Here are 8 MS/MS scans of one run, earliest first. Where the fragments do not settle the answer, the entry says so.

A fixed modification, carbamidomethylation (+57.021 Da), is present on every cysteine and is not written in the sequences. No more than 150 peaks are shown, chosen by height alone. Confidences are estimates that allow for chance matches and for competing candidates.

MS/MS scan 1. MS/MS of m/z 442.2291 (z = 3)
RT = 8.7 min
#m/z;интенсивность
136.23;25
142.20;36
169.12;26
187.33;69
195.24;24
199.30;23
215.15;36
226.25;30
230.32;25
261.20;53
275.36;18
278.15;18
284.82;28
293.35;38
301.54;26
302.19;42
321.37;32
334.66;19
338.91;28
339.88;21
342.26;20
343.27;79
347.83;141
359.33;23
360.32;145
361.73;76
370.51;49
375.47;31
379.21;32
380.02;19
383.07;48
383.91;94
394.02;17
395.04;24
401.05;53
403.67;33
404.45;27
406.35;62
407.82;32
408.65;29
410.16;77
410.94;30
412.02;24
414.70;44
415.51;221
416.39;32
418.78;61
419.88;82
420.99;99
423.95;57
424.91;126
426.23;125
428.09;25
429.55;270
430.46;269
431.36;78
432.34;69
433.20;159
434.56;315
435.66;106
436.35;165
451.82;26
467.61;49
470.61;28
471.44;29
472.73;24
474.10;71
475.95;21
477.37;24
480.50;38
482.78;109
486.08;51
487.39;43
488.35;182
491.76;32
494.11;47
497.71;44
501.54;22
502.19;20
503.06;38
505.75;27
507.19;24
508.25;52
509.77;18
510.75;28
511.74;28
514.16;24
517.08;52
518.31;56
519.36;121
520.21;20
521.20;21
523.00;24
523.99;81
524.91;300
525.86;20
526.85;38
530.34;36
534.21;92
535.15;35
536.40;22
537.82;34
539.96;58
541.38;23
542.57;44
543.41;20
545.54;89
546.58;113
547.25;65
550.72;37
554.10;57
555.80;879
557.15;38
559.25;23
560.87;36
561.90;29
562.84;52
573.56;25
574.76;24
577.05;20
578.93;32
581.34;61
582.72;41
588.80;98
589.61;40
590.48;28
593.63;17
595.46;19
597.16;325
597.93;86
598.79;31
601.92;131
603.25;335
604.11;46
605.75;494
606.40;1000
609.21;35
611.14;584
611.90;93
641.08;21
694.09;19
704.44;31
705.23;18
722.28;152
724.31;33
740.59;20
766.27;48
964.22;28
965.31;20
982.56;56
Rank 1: ITKSEYN(deam)QVNK
Assignment confidence: very likely, 90%
Also possible: ITKSEYNQ(deam)VNK (long shot, 10%)
The peaks do not settle the modification site.
Modified residues: deamidation on N7; Molecular formula: C57H93N15O21; Calculated mass: 1323.6670 Da; Intensity explained: 28%; Cleavages seen: 8 of 10; Measured neutral mass: 1323.665 Da
Matched peaks for the first candidate: 261.20 -> y2; 360.32 -> y3; 488.35 -> y4; 603.25 -> y5; 383.91 -> y6++; 982.56 -> y8; 555.80 -> y9++; 606.40 -> y10++; 215.15 -> b2; 722.28 -> b6; 523.99 -> b9-H2O++; 436.35 -> precursor-H2O+++; 136.23 -> immonium Y; 604.11 -> y5 iso1

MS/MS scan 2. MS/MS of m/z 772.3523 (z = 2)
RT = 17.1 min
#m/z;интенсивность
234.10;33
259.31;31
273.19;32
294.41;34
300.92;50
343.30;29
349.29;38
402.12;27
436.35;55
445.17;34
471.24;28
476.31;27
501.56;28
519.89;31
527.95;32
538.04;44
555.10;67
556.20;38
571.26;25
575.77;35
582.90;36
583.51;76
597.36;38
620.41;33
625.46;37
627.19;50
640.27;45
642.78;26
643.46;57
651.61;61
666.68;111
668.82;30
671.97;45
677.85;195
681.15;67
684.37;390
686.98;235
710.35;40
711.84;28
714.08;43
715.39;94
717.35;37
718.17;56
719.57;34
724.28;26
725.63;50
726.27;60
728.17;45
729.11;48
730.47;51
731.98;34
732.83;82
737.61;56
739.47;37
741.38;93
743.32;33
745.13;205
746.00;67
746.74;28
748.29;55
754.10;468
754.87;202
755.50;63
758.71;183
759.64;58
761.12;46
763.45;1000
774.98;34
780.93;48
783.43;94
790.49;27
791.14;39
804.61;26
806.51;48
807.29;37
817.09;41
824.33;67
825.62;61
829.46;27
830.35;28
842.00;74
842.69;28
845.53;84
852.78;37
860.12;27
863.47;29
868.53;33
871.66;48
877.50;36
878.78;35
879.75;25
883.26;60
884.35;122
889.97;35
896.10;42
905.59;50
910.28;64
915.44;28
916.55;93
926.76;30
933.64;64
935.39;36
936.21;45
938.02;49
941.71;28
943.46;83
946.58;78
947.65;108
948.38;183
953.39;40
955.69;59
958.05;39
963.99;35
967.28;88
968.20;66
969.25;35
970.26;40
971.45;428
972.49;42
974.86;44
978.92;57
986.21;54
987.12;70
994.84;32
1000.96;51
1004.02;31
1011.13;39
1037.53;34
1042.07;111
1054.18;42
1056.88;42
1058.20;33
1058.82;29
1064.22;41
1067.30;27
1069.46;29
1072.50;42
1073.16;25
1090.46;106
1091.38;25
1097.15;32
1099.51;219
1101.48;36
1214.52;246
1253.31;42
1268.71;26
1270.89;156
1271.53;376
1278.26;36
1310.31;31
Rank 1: NGTGN(deam)GASTVTFSDSK
Assignment confidence: near certain, 99%
Modified residues: deamidation on N5; Molecular formula: C62H98N18O28; Calculated mass: 1542.6798 Da; Intensity explained: 35%; Cleavages seen: 10 of 15; Measured neutral mass: 1542.690 Da
Matched peaks: 234.10 -> y2; 684.37 -> y6; 783.43 -> y7; 884.35 -> y8; 971.45 -> y9; 1099.51 -> y11; 1214.52 -> y12; 1271.53 -> y13; 686.98 -> y14++; 715.39 -> y15++; 273.19 -> b3; 445.17 -> b5; 953.39 -> y9-H2O; 677.85 -> y14-H2O++; 943.46 -> b11-H2O; 1090.46 -> b12-H2O; 763.45 -> precursor-H2O++; 972.49 -> y9 iso1

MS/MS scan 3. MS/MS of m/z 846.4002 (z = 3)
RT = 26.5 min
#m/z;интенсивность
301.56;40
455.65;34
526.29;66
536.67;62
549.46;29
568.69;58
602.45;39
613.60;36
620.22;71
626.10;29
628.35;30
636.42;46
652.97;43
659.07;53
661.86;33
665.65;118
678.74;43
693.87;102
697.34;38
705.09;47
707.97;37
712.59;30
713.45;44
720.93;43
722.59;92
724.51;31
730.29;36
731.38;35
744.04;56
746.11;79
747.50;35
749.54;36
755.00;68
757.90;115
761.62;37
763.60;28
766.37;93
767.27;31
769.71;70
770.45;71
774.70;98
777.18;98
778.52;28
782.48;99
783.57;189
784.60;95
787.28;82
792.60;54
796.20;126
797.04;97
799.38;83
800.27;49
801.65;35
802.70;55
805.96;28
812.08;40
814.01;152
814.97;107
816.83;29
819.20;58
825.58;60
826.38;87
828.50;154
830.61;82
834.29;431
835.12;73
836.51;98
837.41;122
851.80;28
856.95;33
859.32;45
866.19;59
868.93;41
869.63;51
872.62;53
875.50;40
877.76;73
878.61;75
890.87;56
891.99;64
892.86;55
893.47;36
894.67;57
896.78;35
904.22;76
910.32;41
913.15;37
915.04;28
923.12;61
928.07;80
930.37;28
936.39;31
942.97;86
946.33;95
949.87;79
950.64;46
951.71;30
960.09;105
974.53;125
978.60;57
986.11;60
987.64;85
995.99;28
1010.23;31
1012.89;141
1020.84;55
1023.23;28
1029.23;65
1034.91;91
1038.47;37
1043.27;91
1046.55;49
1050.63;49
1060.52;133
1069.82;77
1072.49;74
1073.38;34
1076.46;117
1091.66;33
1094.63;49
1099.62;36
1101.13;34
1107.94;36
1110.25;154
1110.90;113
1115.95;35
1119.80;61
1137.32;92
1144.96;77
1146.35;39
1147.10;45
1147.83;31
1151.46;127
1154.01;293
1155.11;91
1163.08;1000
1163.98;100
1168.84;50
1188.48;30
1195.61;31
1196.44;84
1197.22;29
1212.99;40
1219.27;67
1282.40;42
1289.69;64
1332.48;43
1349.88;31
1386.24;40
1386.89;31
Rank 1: LVSYTDKESAGPTQNYYWDN(deam)GK
Assignment confidence: very likely, 90%
Modified residues: deamidation on N20; Molecular formula: C113H161N27O40; Calculated mass: 2536.1394 Da; Intensity explained: 23%; Cleavages seen: 12 of 21; Measured neutral mass: 2536.179 Da
Matched peaks: 783.57 -> y6; 946.33 -> y7; 1060.52 -> y8; 1188.48 -> y9; 1289.69 -> y10; 693.87 -> y11++; 722.59 -> y12++; 757.90 -> y13++; 987.64 -> y17++; 1163.08 -> y20++; 1094.63 -> b10; 1151.46 -> b11; 1110.25 -> b19++; 1196.44 -> b21++; 766.37 -> y6-NH3; 767.27 -> y6-NH3 iso1; 784.60 -> y6 iso1

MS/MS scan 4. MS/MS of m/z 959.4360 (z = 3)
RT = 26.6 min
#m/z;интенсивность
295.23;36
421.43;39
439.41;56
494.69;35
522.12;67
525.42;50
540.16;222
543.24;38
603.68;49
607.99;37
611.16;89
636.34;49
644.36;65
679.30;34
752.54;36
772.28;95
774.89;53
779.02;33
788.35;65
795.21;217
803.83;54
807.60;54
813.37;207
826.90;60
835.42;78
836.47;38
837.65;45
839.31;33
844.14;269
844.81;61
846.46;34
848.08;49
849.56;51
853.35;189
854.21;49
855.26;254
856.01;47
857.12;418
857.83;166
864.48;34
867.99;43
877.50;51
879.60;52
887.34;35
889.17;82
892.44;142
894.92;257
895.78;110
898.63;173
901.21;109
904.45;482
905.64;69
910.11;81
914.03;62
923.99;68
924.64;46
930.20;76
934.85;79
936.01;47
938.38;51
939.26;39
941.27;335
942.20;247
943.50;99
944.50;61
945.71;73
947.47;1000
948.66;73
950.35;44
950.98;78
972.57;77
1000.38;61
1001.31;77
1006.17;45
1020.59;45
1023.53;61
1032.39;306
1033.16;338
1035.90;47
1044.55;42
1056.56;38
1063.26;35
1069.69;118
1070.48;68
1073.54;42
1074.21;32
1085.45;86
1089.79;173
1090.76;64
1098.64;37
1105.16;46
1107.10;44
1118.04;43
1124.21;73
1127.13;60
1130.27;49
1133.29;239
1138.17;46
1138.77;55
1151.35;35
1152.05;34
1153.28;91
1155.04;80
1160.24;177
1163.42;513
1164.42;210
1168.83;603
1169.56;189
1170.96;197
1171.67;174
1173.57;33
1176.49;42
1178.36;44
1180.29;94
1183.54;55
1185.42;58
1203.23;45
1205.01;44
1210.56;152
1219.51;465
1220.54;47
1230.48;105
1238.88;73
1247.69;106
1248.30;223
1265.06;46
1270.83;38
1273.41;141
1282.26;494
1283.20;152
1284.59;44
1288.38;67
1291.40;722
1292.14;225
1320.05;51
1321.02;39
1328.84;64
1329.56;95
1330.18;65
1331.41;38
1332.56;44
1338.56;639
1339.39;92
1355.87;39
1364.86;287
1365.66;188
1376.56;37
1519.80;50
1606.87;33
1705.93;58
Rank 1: TVTDTYRYYPDSGSVTKEN(deam)SATGSFE
Assignment confidence: very likely, 95%
Modified residues: deamidation on N19; Molecular formula: C124H182N30O49; Calculated mass: 2875.2672 Da; Intensity explained: 38%; Cleavages seen: 13 of 25; Measured neutral mass: 2875.286 Da
Matched peaks: 540.16 -> y5; 611.16 -> y6; 813.37 -> y8; 857.12 -> y17++; 1180.29 -> y21++; 1230.48 -> y22++; 1338.56 -> y24++; 1000.38 -> b8; 1163.42 -> b9; 853.35 -> b15++; 1032.39 -> b18++; 1133.29 -> b20++; 1168.83 -> b21++; 1219.51 -> b22++; 1248.30 -> b23++; 1291.40 -> b24++; 1364.86 -> b25++; 1153.28 -> y11-H2O; 1170.96 -> y21-H2O++; 1329.56 -> y24-H2O++; 894.92 -> b16-H2O++; 1160.24 -> b21-H2O++; 1210.56 -> b22-H2O++; 1171.67 -> y11 or y21-NH3++; 1164.42 -> b9 iso1

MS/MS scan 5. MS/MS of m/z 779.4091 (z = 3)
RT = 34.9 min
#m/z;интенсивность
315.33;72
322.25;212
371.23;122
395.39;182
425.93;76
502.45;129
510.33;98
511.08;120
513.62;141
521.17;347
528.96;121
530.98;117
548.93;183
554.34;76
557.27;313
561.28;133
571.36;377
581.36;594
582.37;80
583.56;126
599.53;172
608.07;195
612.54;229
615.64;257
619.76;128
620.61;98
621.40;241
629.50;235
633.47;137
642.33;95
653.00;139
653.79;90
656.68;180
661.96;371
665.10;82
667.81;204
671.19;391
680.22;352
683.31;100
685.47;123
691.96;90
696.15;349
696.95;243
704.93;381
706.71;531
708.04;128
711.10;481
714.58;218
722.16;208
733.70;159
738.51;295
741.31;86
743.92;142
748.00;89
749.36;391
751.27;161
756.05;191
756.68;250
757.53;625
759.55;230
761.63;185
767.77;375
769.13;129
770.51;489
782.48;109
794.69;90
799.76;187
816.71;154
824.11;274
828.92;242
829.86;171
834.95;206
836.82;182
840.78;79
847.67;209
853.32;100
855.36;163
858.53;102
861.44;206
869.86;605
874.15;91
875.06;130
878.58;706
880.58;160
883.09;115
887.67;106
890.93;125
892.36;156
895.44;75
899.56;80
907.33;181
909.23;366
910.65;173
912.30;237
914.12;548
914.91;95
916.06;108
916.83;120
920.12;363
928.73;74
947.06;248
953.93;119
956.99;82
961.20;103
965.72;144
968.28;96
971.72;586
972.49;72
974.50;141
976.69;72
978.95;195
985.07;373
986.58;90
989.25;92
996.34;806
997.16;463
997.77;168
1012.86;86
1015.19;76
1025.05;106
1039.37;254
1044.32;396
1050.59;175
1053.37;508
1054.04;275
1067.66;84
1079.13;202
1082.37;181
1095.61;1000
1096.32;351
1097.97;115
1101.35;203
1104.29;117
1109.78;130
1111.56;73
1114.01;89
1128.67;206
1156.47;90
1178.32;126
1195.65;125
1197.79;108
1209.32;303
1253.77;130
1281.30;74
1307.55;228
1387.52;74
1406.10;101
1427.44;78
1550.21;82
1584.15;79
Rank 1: SLKDLKDGATVLVSS(fo)NVADYGR
Assignment confidence: very likely, 85%
Modified residues: formylation on S15; Molecular formula: C100H166N28O36; Calculated mass: 2335.2020 Da; Intensity explained: 30%; Cleavages seen: 15 of 21; Measured neutral mass: 2335.205 Da
Matched peaks: 510.33 -> y4; 581.36 -> y5; 680.22 -> y6; 909.23 -> y8; 996.34 -> y9; 1095.61 -> y10; 1307.55 -> y12; 704.93 -> y13++; 769.13 -> y15++; 947.06 -> y18++; 557.27 -> b5; 685.47 -> b6; 1128.67 -> b11; 621.40 -> b12++; 671.19 -> b13++; 714.58 -> b14++; 828.92 -> b16++; 878.58 -> b17++; 914.12 -> b18++; 971.72 -> b19++; 1053.37 -> b20++; 1111.56 -> b11-NH3; 661.96 -> b13-H2O++; 582.37 -> y5 iso1; 997.16 -> y9 iso1

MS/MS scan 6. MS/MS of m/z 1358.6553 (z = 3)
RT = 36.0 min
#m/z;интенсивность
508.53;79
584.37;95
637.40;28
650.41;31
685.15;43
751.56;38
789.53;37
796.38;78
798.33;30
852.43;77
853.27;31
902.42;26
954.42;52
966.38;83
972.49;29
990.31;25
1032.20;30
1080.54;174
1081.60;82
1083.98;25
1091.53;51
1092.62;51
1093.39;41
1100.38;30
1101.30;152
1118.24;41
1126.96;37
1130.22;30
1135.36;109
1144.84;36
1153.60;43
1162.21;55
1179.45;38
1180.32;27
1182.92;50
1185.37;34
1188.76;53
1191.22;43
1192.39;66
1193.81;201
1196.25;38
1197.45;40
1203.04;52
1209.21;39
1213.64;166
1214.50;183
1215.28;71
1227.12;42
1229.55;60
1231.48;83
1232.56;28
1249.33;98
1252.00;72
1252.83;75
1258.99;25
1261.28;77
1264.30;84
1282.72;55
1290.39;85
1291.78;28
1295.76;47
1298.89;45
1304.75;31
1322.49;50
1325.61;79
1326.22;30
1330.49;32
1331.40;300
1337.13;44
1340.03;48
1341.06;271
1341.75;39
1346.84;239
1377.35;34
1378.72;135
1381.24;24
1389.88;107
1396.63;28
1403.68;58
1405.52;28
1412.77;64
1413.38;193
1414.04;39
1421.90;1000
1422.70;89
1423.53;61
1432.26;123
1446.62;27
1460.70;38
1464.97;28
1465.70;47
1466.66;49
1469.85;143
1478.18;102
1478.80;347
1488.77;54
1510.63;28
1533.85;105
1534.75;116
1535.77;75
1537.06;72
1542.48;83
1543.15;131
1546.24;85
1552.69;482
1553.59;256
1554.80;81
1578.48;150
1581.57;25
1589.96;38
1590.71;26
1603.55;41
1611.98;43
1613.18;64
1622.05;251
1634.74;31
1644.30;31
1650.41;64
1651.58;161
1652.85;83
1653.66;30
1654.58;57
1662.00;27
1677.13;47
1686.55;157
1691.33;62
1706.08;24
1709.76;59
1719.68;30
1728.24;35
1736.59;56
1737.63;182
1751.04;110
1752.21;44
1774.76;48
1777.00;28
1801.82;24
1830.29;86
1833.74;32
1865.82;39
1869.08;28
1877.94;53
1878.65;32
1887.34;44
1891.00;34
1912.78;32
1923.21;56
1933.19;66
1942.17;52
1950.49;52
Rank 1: QTANWTESAELPTM(ox)DISKSTDVVSSNALNNTNEGLYR selected as M+1
Assignment confidence: toss-up, 45%
Measured neutral mass: 4072.944 Da (M+1 peak)
Matched peaks: 637.40 -> y5; 852.43 -> y7; 966.38 -> y8; 1080.54 -> y9; 1193.81 -> y10; 1378.72 -> y12; 1465.70 -> y13; 1552.69 -> y14; 1751.04 -> y16; 1135.36 -> y21++; 1249.33 -> y23++; 1421.90 -> y26++; 1478.18 -> y27++; 1543.15 -> y28++; 1578.48 -> y29++; 1622.05 -> y30++; 1686.55 -> y31++; 1830.29 -> y33++; 1231.48 -> b11; 1534.75 -> y14-H2O; 1533.85 -> y28-H2O++; 584.37 -> b5-NH3; 1213.64 -> b11-H2O; 1652.85 -> b31-H2O++; 1214.50 -> b11-NH3 or y33-H2O+++; 853.27 -> y7 iso1; 1081.60 -> y9 iso1; 1232.56 -> b11 iso1; 1466.66 -> y13 iso1; 1553.59 -> y14 iso1; 1752.21 -> y16 iso1

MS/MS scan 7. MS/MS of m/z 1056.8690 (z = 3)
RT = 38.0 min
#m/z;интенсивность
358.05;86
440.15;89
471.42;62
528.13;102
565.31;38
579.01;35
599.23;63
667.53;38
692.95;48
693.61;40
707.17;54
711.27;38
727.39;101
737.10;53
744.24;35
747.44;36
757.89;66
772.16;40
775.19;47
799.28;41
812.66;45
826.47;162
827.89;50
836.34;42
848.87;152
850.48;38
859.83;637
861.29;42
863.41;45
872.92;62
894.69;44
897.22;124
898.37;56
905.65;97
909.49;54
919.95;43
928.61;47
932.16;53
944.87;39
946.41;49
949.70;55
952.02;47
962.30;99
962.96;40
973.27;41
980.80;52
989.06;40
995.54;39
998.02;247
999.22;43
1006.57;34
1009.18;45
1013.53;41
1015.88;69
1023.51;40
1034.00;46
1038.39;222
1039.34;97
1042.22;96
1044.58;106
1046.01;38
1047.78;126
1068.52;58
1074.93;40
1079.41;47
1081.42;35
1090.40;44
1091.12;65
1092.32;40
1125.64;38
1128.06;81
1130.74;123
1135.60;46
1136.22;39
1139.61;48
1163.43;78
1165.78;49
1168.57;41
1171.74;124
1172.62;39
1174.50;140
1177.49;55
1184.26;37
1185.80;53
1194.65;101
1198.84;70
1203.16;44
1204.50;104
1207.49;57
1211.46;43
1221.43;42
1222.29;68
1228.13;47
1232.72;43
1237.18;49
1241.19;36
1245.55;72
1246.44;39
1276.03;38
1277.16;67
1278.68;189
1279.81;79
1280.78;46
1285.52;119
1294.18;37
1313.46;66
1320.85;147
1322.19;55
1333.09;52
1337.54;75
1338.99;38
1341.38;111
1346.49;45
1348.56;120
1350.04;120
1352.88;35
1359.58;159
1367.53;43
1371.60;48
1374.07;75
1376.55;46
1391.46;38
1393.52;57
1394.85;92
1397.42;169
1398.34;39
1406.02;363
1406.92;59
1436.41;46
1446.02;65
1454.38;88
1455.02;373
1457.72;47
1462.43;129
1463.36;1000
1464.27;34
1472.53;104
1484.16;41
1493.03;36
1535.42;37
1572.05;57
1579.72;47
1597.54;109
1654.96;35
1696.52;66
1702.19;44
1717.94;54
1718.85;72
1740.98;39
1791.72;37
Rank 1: LM(ox)PTFYKNN(deam)EGDAVVINANYAVQAGLNPK
Assignment confidence: toss-up, 45%
Also possible: LM(ox)PTFYKN(deam)NEGDAVVINANYAVQAGLNPK (long shot, 35%)
The peaks do not settle the modification site.
Measured neutral mass: 3167.585 Da
Matched peaks for the first candidate: 528.13 -> y5; 599.23 -> y6; 727.39 -> y7; 826.47 -> y8; 1174.50 -> y11; 1245.55 -> y12; 1359.58 -> y13; 1472.53 -> y14; 1455.02 -> y27++; 1597.54 -> b14; 1696.52 -> b15; 848.87 -> b15++; 905.65 -> b16++; 962.30 -> b17++; 998.02 -> b18++; 1171.74 -> b21++; 1285.52 -> b23++; 1320.85 -> b24++; 1350.04 -> b25++; 1463.36 -> b27++; 358.05 -> y3 or b3; 897.22 -> b7 or y9; 1406.02 -> y26++ or b26++; 1246.44 -> y12 iso1

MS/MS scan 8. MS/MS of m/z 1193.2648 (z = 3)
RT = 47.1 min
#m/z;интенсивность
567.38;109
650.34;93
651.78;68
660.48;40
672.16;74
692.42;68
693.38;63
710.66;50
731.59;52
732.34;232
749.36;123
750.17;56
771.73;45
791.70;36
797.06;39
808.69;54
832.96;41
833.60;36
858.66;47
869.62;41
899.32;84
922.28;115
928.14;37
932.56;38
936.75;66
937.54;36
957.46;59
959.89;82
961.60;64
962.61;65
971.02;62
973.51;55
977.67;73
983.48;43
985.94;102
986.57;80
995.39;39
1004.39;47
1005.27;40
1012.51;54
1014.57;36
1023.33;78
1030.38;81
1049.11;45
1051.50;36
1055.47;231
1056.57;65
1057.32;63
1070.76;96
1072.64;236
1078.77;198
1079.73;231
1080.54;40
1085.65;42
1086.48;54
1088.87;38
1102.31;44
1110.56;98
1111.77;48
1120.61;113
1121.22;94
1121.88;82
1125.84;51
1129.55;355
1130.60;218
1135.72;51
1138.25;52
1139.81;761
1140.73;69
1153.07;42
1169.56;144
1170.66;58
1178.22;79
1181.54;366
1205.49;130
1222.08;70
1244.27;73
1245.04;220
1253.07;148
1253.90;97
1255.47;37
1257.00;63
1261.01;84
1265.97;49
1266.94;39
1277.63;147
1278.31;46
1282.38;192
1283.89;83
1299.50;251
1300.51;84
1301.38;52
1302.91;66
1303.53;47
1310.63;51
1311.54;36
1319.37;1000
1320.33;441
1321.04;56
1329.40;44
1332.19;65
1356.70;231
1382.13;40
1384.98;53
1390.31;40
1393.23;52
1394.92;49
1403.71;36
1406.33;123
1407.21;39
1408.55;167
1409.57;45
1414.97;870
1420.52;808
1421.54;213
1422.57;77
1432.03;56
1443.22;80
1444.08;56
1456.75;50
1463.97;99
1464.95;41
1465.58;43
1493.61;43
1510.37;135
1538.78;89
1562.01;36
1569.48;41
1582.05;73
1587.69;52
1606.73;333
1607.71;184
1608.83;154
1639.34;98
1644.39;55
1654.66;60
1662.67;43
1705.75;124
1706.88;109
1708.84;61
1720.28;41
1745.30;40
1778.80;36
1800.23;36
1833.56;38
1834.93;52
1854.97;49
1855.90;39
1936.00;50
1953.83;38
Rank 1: QYDKDVPLINLPQMSEVWTPAQTMVTNDASGK selected as M+1
Assignment confidence: near certain, 98%
Modified residues: none; Molecular formula: C156H246N40O52S2; Calculated mass: 3575.7276 Da; Intensity explained: 47%; Cleavages seen: 10 of 31; Measured neutral mass: 3576.773 Da (M+1 peak)
Matched peaks: 922.28 -> y9; 1023.33 -> y10; 1319.37 -> y13; 1420.52 -> y14; 1606.73 -> y15; 1705.75 -> y16; 1139.81 -> y21++; 1253.07 -> y23++; 1414.97 -> y26++; 1463.97 -> y27++; 749.36 -> b6; 1072.64 -> b9; 1299.50 -> b11; 985.94 -> b17++; 1078.77 -> b18++; 1129.55 -> b19++; 1277.63 -> b22++; 732.34 -> b6-NH3; 1055.47 -> b9-NH3; 1120.61 -> b19-H2O++; 650.34 -> b11++ or b5; 750.17 -> b6 iso1; 1056.57 -> b9-NH3 iso1; 1300.51 -> b11 iso1; 1320.33 -> y13 iso1; 1421.54 -> y14 iso1; 1607.71 -> y15 iso1; 1706.88 -> y16 iso1

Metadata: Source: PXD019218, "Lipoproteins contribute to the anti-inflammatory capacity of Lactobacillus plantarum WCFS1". The biological source of the sample is Lactiplantibacillus plantarum WCFS1. Culture supernatant proteins TCA-precipitated, SDS-PAGE, five gel slices per sample, in-gel trypsin digestion, C18 cleanup, nanoLC (EASY-nLC) on LTQ Orbitrap XL, label-free quantitation. Sample conditions: strain: WCFS1; material: culture supernatant proteins; medium: chemically defined medium; extract: TCA precipitation, SDS-PAGE gel slices; genotype: lgt deletion mutant; fraction: gel slice 5. Peptides were generated by digestion with trypsin. Fragmentation = CID. Expect fragment mass errors of up to 0.5 m/z.